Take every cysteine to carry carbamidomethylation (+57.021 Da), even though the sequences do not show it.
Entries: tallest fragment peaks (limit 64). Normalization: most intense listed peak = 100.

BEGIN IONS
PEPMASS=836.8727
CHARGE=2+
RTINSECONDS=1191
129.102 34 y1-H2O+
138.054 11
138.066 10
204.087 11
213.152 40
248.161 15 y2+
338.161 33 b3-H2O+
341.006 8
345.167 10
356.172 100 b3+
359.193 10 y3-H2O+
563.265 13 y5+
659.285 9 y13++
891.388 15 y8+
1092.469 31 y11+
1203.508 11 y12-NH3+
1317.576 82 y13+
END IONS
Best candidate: FAHPQGGSPCAGEETK (confidence 0.90)
PTMs: only the fixed ones
Chemical formula: C70H105N21O25S
Theoretical neutral mass: 1671.7311 Da
Intensity explained: 80%
Bonds covered: 5 of 15
Protein's organism: Dreissena polymorpha

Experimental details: The sample was taken from Dreissena polymorpha. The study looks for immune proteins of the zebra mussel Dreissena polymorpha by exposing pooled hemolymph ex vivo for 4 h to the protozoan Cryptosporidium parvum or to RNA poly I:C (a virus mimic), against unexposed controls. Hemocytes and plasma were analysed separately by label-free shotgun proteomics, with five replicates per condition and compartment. The sample was digested using trypsin. MS/MS acquired on Q Exactive HF.